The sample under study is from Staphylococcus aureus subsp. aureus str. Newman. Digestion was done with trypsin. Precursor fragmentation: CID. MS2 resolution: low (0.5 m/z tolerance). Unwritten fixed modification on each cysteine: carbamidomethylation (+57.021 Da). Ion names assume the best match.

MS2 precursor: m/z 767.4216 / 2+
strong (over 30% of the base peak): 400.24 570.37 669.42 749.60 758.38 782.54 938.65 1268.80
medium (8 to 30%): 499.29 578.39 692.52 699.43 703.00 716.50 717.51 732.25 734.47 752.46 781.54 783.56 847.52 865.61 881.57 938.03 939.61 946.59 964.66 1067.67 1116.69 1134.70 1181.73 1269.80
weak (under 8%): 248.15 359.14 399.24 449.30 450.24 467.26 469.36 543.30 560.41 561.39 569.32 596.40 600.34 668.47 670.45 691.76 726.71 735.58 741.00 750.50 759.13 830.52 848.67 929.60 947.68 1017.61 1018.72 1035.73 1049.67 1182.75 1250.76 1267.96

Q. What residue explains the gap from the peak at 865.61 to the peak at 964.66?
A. That is a gap of 99.05, so it matches valine (V) (residue mass 99.07).

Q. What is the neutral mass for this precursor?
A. 1532.829 Da, which is the difference m/z − 1.00728 multiplied by 2.

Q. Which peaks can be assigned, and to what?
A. y4 400.24; y5 +V 499.29; y6 +A 570.37; y7 +V 669.42; y8 +I 782.54; y9 +V 881.57; y10 +G 938.65; y11 +E 1067.67; y12 +N 1181.73; y13 +S 1268.80; y14²⁺ +K(+8.01) 703.00; b4 467.26; b5 +E 596.40; b7 +GV 752.46; b8 +I 865.61; b9 +V 964.66; b10 +A 1035.73; b11 +V 1134.70; y11-H2O 1049.67; y13-H2O 1250.76; b2-H2O 248.15; b4-H2O 449.30; b5-H2O 578.39; b7-H2O 734.47; b8-H2O 847.52; b9-H2O 946.59; b10-H2O 1017.61; b11-H2O 1116.69; parent-H2O²⁺ 758.38; y7 M+1 670.45; b7-H2O M+1 735.58; y8 M+1 783.56; b8-H2O M+1 848.67; y10 M+1 939.61; y12 M+1 1182.75; y13 M+1 1269.80

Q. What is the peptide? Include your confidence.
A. EK(+8.01)SNEGVIVAVGTGR(+10.01) [firm, 99%]

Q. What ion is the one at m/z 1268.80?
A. m/z 1268.80 is y13: the last 13 residues (SNEGVIVAVGTGR), charge 1+.